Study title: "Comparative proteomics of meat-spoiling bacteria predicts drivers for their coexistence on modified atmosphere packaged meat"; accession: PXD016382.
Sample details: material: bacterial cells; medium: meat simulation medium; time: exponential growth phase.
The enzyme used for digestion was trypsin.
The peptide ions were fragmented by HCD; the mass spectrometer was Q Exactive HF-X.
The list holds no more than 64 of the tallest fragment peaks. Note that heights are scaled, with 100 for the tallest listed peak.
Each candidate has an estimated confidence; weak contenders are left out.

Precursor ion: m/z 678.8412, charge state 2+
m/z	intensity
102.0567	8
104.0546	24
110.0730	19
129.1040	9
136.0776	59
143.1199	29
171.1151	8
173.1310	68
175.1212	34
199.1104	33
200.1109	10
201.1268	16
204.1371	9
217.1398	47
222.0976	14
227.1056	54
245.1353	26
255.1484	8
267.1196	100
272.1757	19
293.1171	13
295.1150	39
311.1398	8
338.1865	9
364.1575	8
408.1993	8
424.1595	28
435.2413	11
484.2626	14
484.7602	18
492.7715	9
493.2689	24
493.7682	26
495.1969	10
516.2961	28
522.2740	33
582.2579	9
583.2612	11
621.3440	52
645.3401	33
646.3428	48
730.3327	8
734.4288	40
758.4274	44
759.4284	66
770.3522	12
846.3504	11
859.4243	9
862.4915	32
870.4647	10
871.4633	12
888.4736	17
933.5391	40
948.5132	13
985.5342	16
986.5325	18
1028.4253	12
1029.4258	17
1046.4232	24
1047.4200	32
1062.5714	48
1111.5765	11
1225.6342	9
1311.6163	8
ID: MYEAQIVSYPR - 99%
Elemental formula: C61H93N15O18S
Monoisotopic mass: 1355.6544 Da
Precursor mass error: +9.9 ppm
Explained intensity: 36%
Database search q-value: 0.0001
Precursor neutral mass: 1355.668 Da
Matched peaks: 267.1196 = a2 | 136.0776 = Y immonium | 621.3440 = y5 | 1062.5714 = y9 | 734.4288 = y6 | 295.1150 = b2 | 175.1212 = y1 | 522.2740 = y4 | 862.4915 = y7 | 424.1595 = b3 | 104.0546 = M immonium | 272.1757 = y2 | 435.2413 = y3 | 495.1969 = b4 | 1225.6342 = y10 | 102.0567 = E immonium | 255.1484 = y2-NH3 | 364.1575 = YEA internal